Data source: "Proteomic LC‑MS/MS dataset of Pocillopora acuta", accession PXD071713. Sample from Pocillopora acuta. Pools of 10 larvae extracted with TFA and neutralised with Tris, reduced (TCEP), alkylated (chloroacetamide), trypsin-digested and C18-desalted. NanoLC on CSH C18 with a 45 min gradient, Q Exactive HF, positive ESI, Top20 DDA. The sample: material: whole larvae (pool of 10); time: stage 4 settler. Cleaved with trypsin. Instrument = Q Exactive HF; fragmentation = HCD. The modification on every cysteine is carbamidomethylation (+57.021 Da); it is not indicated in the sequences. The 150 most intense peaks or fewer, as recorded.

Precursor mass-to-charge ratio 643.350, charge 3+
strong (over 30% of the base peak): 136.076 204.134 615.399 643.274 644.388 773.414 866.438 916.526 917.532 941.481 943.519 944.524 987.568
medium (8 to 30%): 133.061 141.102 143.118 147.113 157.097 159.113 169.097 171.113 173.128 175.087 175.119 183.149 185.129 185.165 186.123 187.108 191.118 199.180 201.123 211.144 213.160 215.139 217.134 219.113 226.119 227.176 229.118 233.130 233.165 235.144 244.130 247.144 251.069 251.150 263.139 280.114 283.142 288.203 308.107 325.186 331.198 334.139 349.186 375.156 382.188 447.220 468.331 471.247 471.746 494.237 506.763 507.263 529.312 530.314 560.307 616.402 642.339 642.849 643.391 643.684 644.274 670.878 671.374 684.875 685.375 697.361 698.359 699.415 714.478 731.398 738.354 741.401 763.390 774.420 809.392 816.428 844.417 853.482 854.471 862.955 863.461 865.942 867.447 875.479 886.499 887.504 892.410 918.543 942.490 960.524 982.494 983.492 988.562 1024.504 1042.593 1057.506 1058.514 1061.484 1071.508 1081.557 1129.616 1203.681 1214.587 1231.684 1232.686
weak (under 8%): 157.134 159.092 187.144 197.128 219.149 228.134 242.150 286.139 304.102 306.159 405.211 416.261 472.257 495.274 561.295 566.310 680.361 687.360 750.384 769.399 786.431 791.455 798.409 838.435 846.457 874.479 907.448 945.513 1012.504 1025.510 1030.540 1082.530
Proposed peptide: RLVVFVSDAPFHIAGDGK 99%
Monoisotopic mass: 1927.0316 Da
Explained intensity: 32%
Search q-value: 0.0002
Observed mass: 1927.028 Da
Order not shown by the fragments: R1-V4, S7-D8, P10-F11, A14-D16
Identified fragments: 147.113: y1+, 186.123: y2-H2O+, 187.108: y2-NH3+, 204.134: y2+, 242.150: int. IAG, 349.186: y7++, 382.188: int. PFH, 447.220: y5+, 468.331: b4+, 471.247: y9++, 471.746: y9++ isotope, 495.274: int. PFHI, 506.763: y10++, 507.263: y10++ isotope, 560.307: y6+, 566.310: int. PFHIA, 615.399: b5+, 616.402: b5+ isotope, 684.875: b12++, 685.375: b12++ isotope, 697.361: y7+, 698.359: y7+ isotope, 862.955: b16++, 863.461: b16++ isotope, 916.526: b8+, 917.532: b8+ isotope, 918.543: b8+ 2nd isotope, 941.481: y9+, 942.490: y9+ isotope, 987.568: b9+, 988.562: b9+ isotope, 1214.587: y12+, 1231.684: b11+, 1232.686: b11+ isotope